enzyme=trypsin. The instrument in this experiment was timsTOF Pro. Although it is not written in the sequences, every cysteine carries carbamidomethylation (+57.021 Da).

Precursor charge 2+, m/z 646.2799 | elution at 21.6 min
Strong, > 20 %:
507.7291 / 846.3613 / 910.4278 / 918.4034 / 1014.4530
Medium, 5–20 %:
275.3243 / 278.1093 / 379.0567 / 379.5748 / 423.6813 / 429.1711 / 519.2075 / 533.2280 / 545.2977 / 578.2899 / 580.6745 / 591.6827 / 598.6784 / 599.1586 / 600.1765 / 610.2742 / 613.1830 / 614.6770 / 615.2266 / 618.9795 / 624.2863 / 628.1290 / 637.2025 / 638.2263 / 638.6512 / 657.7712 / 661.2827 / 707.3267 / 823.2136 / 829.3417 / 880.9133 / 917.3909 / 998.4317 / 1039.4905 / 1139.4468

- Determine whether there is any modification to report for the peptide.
  None to report.

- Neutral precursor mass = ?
  Applying (m/z − 1.00728) × 2 yields 1290.545 Da.

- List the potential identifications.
  YNPAGQQDQDR - confident

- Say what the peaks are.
  b2 = 278.1093, y7(2+) = 423.6813, b4-NH3 = 429.1711, y9(2+) = 507.7291, y4 = 533.2280, y5 = 661.2827, y7-NH3 = 829.3417, y7 = 846.3613, y8 = 917.3909, y9 = 1014.4530

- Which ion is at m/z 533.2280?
  m/z 533.2280 corresponds to y4, i.e. the last 4 residues (DQDR), charge 1+.

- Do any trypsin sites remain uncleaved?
  None present.

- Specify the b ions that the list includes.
  b2.